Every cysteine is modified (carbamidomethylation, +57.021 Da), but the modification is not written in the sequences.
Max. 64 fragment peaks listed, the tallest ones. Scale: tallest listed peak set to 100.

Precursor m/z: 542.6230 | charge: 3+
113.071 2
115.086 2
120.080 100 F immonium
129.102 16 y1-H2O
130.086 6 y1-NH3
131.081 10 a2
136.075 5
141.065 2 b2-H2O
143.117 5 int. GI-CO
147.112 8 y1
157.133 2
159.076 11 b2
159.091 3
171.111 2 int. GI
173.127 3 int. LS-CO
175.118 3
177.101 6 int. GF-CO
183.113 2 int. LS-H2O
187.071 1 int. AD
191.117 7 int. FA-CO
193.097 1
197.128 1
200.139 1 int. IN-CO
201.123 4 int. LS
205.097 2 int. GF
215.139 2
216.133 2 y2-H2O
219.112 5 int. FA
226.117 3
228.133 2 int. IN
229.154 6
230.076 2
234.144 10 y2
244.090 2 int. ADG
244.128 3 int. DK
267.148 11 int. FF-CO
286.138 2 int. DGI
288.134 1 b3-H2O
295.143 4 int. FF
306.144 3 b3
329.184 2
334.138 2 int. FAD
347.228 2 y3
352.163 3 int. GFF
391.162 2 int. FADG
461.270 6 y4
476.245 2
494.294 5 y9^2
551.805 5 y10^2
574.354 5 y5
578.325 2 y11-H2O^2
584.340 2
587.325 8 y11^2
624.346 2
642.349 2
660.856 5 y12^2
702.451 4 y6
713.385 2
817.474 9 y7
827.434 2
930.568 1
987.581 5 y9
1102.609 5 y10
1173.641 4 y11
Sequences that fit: {"TGFFADGIDKINLSK": "99%"}
Modified residues: none
Monoisotopic mass: 1624.8461 Da
Precursor mass error: +0.7 ppm
Bond coverage: 12 of 14
Organism: Phaeodactylum tricornutum
Order not fixed by the main ion series: T1-G2, G7-I8

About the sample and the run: Origin (species): Phaeodactylum tricornutum. Cells grown in Mf medium, then 3 days iron-deficient ± 1 µM Ga(III)-DFCH; sonication with digitonin, acetone precipitation, trypsin digestion, ZipTip desalting; nanoLC C18 50 cm, 2 h gradient, Q Exactive Plus, HCD Top20 DDA. Recorded for this sample: material: cells. Proteins were cut into peptides with trypsin. Instrument: Q Exactive Plus.